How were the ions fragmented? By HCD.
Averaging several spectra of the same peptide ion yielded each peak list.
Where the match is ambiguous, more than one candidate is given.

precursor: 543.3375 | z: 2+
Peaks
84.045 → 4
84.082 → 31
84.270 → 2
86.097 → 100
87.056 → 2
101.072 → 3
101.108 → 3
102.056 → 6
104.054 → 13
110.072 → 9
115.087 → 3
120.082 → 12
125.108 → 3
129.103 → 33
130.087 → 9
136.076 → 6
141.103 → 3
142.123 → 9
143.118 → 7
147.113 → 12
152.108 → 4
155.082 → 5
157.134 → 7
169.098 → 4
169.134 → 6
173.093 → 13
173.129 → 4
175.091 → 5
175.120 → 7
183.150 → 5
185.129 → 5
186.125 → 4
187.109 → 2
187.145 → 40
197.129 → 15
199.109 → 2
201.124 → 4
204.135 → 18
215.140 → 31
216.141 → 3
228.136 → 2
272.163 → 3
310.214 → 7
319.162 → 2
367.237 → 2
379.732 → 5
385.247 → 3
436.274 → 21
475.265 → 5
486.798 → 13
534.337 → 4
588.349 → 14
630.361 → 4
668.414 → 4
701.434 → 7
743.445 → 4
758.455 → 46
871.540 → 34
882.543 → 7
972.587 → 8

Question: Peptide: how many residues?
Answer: Peptide length = 10 residues.

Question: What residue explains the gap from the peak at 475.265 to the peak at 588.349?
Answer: The peaks are 113.084 apart, matching leucine or isoleucine (L/I) with residue mass 113.084.

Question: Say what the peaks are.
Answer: imm L/I 86.097; y7 758.455; a2 187.145; y8 871.540; y1-H2O 129.103; imm K-NH3 84.082; b2 215.140; y8++ 436.274; y2 204.135; b2-H2O 197.129; y5 588.349; y9++ 486.798; y1 147.113; y1-NH3 130.087; y9 972.587; y6 701.434; b8 882.543; b3-H2O 310.214; y7++ 379.732; y4 475.265; precursor-H2O++ 534.337; y2-H2O 186.125; b4 385.247; internal TLG 272.163; imm K 101.108; b2 isotope 216.141; y3 319.162; y2-NH3 187.109; b4-H2O 367.237

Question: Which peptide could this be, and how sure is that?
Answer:
1. LTLGLLRDGK, confident